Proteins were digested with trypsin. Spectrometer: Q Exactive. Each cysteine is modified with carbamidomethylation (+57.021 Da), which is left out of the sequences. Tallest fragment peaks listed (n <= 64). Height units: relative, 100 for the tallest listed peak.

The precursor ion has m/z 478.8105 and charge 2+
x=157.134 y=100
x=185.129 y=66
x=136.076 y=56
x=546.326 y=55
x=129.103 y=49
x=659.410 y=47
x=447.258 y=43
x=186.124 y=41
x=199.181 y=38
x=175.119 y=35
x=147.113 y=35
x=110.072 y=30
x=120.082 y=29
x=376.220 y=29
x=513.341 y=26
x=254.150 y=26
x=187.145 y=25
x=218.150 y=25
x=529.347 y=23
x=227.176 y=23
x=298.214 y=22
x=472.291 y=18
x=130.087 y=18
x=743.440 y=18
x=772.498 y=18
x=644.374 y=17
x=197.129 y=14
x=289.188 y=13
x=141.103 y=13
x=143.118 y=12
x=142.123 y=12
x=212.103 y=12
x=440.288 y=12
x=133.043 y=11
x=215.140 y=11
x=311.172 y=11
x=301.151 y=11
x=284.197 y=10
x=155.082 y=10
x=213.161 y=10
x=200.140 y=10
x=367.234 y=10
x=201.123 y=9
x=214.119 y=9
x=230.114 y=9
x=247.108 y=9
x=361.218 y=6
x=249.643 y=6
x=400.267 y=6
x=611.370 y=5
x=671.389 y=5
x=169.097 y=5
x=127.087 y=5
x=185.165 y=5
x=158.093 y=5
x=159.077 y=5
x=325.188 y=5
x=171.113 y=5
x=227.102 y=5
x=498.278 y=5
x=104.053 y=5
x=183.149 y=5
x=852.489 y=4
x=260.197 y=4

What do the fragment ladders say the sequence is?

Precursor: m/z 478.8105; charge: 2+; neutral mass: 955.606 Da.

Starting from water plus a proton (19.018), the y series reads from the C-terminus:
y1 147.113: +128.095 = K
y2 218.150: +71.037 = A
y3 289.188: +71.038 = A
y4 376.220: +87.032 = S
y5 447.258: +71.038 = A
y6 546.326: +99.068 = V
y7 659.410: +113.084 = L/I
y8 772.498: +113.088 = L/I
From the last y ion to the whole peptide (MH+): 184.12 = perhaps A + L/I (order unknown)

Reading from the N-terminal end, the b series starts at a proton (1.007):
b2 185.129: +184.122 = perhaps A + L/I (order unknown)
b3 298.214: +113.085 = L/I

Combined: <gap 184.122>LLVASAAK. These steps give only the mass of each gap. L stands for leucine or isoleucine, which have the same mass.

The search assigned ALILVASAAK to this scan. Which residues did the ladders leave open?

184.122 Da is AL, whose residues add up to 184.121.
The whole peptide comes to 955.607 Da, against 955.606 measured.

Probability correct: 99%
Fragment annotation:
129.103 → y1-18
130.087 → y1-17
147.113 → y1
157.134 → a2
185.129 → b2
200.140 → y2-18
201.123 → y2-17
212.103 → int ASA-18
218.150 → y2
230.114 → int ASA
284.197 → int LVA
289.188 → y3
298.214 → b3
301.151 → int ASAA
376.220 → y4
447.258 → y5
546.326 → y6
659.410 → y7
772.498 → y8